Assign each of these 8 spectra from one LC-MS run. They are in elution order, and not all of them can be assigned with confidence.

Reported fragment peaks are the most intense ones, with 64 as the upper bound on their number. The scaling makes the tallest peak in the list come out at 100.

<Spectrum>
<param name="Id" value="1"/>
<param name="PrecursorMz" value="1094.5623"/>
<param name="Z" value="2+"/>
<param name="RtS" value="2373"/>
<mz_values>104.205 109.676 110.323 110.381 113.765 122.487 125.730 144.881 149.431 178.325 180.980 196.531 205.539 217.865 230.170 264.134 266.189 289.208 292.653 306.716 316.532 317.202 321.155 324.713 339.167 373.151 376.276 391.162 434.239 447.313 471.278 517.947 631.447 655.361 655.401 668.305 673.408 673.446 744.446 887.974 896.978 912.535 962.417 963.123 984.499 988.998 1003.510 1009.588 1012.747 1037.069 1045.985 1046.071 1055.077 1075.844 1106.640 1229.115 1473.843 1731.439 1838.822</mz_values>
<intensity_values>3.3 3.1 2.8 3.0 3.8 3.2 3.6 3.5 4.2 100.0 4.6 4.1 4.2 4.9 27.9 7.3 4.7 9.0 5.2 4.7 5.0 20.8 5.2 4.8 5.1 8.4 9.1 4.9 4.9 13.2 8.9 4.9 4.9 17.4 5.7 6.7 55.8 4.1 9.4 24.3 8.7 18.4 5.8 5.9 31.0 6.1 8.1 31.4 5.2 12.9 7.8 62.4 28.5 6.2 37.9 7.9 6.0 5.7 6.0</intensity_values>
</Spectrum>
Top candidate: (tmt)-SPGPSPYS(ph)PPPAAPEAK(tmt) (confidence 98%)
Calculated monoisotopic mass: 2187.1019 Da
Intensity explained: 42%
Bonds covered: 10 of 16
Interpreted peaks: intact tag (230.170); a1 (289.208); b1 (317.202); PGPS internal (339.167); y1 (376.276); PPPAA internal (434.239); y2 (447.313); b3 (471.278); b5 (655.361); y4-H2O (655.401); y4 (673.408); y5 (744.446); y7 (912.535); b8-H3PO4 (984.499); y8 (1009.588); y9 (1106.640)

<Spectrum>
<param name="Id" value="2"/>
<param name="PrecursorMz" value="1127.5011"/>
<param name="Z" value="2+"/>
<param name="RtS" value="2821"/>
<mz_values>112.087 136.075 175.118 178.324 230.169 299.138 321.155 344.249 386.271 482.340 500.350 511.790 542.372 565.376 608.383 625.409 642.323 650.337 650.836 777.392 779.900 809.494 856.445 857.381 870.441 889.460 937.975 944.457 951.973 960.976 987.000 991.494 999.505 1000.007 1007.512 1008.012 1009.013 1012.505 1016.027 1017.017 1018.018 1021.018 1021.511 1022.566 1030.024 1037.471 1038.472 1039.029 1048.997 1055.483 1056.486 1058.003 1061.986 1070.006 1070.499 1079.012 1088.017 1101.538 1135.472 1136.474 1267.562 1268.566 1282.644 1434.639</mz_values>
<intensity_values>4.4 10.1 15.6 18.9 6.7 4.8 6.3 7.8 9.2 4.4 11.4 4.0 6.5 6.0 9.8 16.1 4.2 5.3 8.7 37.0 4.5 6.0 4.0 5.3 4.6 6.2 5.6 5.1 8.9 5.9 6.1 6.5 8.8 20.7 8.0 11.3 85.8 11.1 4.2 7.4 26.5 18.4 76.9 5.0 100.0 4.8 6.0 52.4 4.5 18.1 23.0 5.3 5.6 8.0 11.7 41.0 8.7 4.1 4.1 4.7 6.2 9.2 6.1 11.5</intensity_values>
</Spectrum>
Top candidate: (tmt)-RRT(ph)PS(ph)PDYDLYYYR (confidence 99%)
Calculated monoisotopic mass: 2252.9860 Da
Intensity explained: 21%
Bonds covered: 6 of 13
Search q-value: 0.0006
Interpreted peaks: imm. R-NH3 (112.087); imm. Y (136.075); y1 (175.118); intact tag (230.169); y2-NH3 (321.155); b1 (386.271); b2 (542.372); b3-H3PO4 (625.409); y5 (777.392); b5-H3PO4 (889.460); y7-H2O (1037.471); y7-H2O M+1 (1038.472); y7 (1055.483); y7 M+1 (1056.486); b7-H3PO4 (1101.538); y9 (1267.562); y9 M+1 (1268.566)

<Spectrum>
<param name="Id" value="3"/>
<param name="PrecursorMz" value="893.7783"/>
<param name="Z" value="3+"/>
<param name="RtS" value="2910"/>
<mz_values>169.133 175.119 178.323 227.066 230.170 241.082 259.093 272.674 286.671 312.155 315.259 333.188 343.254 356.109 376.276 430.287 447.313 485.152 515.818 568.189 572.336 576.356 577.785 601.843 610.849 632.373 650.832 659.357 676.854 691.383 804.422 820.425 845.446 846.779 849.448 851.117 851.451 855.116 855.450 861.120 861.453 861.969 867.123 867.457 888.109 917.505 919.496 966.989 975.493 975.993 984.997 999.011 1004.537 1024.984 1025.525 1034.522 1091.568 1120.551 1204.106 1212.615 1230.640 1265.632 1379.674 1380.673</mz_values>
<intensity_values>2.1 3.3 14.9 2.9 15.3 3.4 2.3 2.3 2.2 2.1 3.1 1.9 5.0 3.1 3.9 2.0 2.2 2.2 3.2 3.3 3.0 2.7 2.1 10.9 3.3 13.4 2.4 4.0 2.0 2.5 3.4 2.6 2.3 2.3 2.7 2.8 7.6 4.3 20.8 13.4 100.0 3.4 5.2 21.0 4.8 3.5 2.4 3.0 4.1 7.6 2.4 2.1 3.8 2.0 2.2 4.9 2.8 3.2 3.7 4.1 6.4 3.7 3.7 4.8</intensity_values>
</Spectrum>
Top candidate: (tmt)-LSSSK(tmt)S(ph)GDNSSSSLGDVVTGTR (confidence 45%) / (tmt)-LSS(ph)SK(tmt)SGDNSSSSLGDVVTGTR (confidence 25%) / (tmt)-LSSS(ph)K(tmt)SGDNSSSSLGDVVTGTR (confidence 20%)
Same sequence; the site is what is uncertain.
Interpreted peaks for the first candidate: y1 (175.119); intact tag (230.170); a1 (315.259); y3 (333.188); b1 (343.254); b2 (430.287); b6-H3PO4^2 (515.818); b8-H3PO4^2 (601.843); y6 (632.373); b8^2 (650.832); y8 (804.422); precursor-H3PO4^3 (861.120); precursor-NH3^3 (888.109); y9 (917.505); b16-H3PO4^2 (975.493); b16-H3PO4^2 M+1 (975.993); y10 (1004.537); y11 (1091.568); y13 (1265.632); y14 (1379.674); y14 M+1 (1380.673)

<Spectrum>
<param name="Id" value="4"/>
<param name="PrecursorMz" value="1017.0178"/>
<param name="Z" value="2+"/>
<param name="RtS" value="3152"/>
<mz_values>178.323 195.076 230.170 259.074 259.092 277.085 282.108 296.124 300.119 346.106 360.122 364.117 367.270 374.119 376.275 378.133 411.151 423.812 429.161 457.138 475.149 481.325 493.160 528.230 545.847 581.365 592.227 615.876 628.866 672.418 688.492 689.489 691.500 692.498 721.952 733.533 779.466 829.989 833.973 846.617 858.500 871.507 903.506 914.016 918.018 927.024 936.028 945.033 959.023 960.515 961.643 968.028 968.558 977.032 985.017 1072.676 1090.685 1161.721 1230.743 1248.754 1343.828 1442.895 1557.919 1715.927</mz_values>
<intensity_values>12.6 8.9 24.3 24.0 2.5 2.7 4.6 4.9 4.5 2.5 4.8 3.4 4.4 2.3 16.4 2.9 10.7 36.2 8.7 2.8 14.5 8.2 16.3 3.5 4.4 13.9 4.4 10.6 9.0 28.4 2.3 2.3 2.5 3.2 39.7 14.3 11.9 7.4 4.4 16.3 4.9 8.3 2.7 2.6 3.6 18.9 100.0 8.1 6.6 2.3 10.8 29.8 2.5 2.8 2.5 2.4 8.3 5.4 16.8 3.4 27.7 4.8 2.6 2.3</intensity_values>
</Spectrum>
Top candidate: (ac)-SM(ox)TDVLS(ph)AEDIK(tmt)K(tmt) (confidence 99%)
Calculated monoisotopic mass: 2032.0205 Da
Intensity explained: 56%
Bonds covered: 10 of 12
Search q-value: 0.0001
Interpreted peaks: intact tag (230.170); b2-H2O (259.074); b2 (277.085); M(ox)TD-H2O internal (346.106); b3-H2O (360.122); M(ox)TD internal (364.117); y1 (376.275); b3 (378.133); b4-CH4SO (429.161); b4-H2O (475.149); b4 (493.160); b5-CH4SO (528.230); y6^2 (581.365); b5 (592.227); y7-H3PO4^2 (615.876); y8-H3PO4^2 (672.418); y9-H3PO4^2 (721.952); y2 (733.533); y10-H3PO4^2 (779.466); y11-H3PO4^2 (829.989); y3 (846.617); y12-H3PO4^2 (903.506); y4 (961.643); precursor-H3PO4^2 (968.028); precursor-CH4SO^2 (985.017); y5-H2O (1072.676); y5 (1090.685); y6 (1161.721); y7-H3PO4 (1230.743); y8-H3PO4 (1343.828); y9-H3PO4 (1442.895); y10-H3PO4 (1557.919)

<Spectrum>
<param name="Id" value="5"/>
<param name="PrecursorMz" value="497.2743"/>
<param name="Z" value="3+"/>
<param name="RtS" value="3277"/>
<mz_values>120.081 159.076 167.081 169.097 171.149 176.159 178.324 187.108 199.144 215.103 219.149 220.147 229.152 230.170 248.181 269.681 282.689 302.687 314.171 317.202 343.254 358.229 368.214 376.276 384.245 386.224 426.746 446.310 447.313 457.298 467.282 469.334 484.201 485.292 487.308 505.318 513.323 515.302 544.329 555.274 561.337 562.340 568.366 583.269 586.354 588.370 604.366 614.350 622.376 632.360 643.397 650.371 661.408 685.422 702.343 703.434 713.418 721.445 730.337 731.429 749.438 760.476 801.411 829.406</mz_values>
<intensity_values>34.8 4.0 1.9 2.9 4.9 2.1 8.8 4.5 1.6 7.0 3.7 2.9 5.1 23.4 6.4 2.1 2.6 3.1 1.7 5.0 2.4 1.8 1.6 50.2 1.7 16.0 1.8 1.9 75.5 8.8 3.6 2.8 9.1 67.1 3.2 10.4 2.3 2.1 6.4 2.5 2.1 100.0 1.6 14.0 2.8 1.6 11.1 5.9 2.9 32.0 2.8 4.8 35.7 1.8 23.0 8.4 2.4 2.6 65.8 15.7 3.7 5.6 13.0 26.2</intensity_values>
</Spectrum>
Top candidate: (tmt)-SS(ph)VFVVDAK(tmt) (confidence 98%)
Calculated monoisotopic mass: 1488.7995 Da
Intensity explained: 82%
Bonds covered: 8 of 8
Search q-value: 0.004
Interpreted peaks: imm. F (120.081); VV-CO internal (171.149); VD-CO internal (187.108); VV internal (199.144); VD internal (215.103); intact tag (230.170); VVD internal (314.171); b1 (317.202); y1 (376.276); b2-H3PO4 (386.224); y2 (447.313); b2 (484.201); b3-H3PO4 (485.292); y3-H2O (544.329); a3 (555.274); y3 (562.340); b3 (583.269); b4-H3PO4 (632.360); y4-H2O (643.397); y4 (661.408); a4 (702.343); b4 (730.337); b5-H3PO4 (731.429); y5 (760.476); a5 (801.411); b5 (829.406)

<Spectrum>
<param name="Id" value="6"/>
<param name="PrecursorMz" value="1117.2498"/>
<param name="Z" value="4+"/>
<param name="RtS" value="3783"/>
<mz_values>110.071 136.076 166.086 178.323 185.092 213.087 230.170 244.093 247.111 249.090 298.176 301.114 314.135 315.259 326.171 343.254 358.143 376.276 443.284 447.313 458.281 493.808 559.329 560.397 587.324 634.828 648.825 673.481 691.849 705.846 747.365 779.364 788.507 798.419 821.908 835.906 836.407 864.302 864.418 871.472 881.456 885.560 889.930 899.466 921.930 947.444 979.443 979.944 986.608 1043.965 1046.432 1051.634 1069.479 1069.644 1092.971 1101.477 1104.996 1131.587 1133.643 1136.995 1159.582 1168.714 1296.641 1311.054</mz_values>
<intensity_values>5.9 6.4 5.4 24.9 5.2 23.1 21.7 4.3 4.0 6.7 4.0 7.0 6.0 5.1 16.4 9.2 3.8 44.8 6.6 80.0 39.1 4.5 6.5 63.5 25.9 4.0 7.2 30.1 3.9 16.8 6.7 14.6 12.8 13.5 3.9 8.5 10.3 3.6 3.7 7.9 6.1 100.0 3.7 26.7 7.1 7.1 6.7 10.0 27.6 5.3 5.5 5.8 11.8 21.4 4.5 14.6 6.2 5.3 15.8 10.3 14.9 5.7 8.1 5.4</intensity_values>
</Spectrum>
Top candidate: (tmt)-IDEPNTPYHNM(ox)IGDDEDAY(ph)SDSEGNEVM(ox)TPDILAK(tmt) (confidence 40%) / (tmt)-IDEPNTPYHNM(ox)IGDDEDAYSDS(ph)EGNEVM(ox)TPDILAK(tmt) (confidence 30%) / (tmt)-IDEPNTPYHNM(ox)IGDDEDAYS(ph)DSEGNEVM(ox)TPDILAK(tmt) (confidence 25%)
Same sequence; the site is what is uncertain.
Interpreted peaks for the first candidate: imm. H (110.071); imm. Y (136.076); PD-CO internal (185.092); PD internal (213.087); intact tag (230.170); NE internal (244.093); VM(ox) internal (247.111); M(ox)T internal (249.090); EGN internal (301.114); TPD internal (314.135); a1 (315.259); PDI internal (326.171); b1 (343.254); y1 (376.276); y6^2 (443.284); y2 (447.313); b2 (458.281); y7^2 (493.808); a3 (559.329); y3 (560.397); b3 (587.324); b9^2 (648.825); y4 (673.481); b10^2 (705.846); b11^2 (779.364); y5 (788.507); b5 (798.419); b12^2 (835.906); b12^2 M+1 (836.407); b13^2 (864.418); a6 (871.472); b6-H2O (881.456); y6 (885.560); b6 (899.466); b14^2 (921.930); b15^2 (979.443); b15^2 M+1 (979.944); y7 (986.608); b16^2 (1043.965); y8-CH4SO (1069.644); b17-NH3^2 (1092.971); b17^2 (1101.477); a8 (1131.587); y8 (1133.643); b18^2 (1136.995); b8 (1159.582); y9-CH4SO (1168.714); b9 (1296.641)

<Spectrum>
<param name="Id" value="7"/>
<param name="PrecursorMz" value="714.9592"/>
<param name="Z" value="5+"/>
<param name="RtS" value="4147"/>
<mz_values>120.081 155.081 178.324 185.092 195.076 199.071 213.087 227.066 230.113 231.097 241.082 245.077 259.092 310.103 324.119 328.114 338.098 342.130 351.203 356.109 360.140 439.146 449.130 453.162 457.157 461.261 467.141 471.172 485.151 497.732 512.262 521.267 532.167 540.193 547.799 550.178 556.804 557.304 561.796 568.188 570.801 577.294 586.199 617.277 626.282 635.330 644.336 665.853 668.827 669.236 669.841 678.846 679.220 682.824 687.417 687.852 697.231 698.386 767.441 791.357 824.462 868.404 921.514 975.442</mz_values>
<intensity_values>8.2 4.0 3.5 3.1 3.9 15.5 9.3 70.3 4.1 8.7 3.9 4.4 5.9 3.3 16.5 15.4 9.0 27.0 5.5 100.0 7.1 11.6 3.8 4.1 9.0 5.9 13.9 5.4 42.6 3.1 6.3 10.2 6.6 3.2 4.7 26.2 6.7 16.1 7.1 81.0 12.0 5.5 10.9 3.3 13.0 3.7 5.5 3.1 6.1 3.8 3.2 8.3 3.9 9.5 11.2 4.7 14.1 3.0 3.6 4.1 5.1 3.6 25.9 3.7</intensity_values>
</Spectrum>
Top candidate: (tmt)-RGSGT(ph)PEAEGLPPVGPPPC(mmts)PSPTLPGPLPTPSR (confidence 50%) / (tmt)-RGS(ph)GTPEAEGLPPVGPPPC(mmts)PSPTLPGPLPTPSR (confidence 5%)
Same sequence; the site is what is uncertain.
Interpreted peaks for the first candidate: y9^2 (461.261); b7^2 (497.732); y5 (557.304); b10-H3PO4^2 (577.294); b10-H2O^2 (617.277); b10^2 (626.282); b11^2 (682.824); y7 (767.441); y8 (824.462); y9 (921.514)

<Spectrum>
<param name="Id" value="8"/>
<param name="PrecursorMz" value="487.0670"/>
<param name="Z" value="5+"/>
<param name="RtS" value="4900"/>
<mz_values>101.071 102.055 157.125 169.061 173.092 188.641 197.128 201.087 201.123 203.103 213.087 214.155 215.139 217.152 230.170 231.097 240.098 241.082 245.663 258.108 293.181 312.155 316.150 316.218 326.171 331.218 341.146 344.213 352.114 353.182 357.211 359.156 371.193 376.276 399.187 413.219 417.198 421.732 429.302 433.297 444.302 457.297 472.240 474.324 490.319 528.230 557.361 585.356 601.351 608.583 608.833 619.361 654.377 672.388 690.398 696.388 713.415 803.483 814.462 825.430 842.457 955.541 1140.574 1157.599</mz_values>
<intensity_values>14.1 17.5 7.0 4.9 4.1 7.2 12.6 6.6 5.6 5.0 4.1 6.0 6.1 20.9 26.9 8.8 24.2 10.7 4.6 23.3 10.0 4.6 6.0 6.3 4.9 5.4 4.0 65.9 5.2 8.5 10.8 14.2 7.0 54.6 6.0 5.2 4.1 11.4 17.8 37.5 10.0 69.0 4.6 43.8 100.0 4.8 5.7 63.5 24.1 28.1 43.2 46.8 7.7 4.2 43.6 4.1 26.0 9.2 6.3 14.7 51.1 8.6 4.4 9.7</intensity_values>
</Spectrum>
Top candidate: (tmt)-NLQQEISDLTEQIAEGGK(tmt) (confidence 99%)
Calculated monoisotopic mass: 2430.3008 Da
Intensity explained: 86%
Bonds covered: 13 of 17
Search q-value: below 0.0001
Interpreted peaks: imm. Q (101.071); imm. E (102.055); AE-CO internal (173.092); y1^2 (188.641); LT-H2O internal (197.128); AE internal (201.087); IS internal (201.123); TE-CO internal (203.103); TE-H2O internal (213.087); LT internal (215.139); y2^2 (217.152); intact tag (230.170); TE internal (231.097); QE-H2O internal (240.098); y3^2 (245.663); QE internal (258.108); ISD internal (316.150); a1 (316.218); TEQ-H2O internal (341.146); b1 (344.213); QEI-H2O internal (353.182); TEQ internal (359.156); QEI internal (371.193); y1 (376.276); SDLT internal (417.198); a2 (429.302); y2 (433.297); b2 (457.297); LTEQ internal (472.240); y3 (490.319); a3 (557.361); b3 (585.356); y4-H2O (601.351); precursor^4 (608.583); precursor^4 M+1 (608.833); y4 (619.361); y5-H2O (672.388); y5 (690.398); b4-NH3 (696.388); b4 (713.415); y6 (803.483); a5 (814.462); b5-NH3 (825.430); b5 (842.457); b6 (955.541); b8-NH3 (1140.574); b8 (1157.599)

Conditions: Organism(s): Mus musculus. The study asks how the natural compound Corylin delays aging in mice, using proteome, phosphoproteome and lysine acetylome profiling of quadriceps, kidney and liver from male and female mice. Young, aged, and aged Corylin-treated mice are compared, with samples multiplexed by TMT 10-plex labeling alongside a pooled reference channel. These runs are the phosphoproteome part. Conditions of this sample: strain: C57BL/6J; material: quadriceps muscle; extract: TiO2 phosphopeptide enrichment (acetyl-lysine flow-through); sex: male; mixed groups: young, aged, aged + Corylin, pooled reference. For digestion, trypsin was used. MS instrument: Orbitrap Fusion Lumos.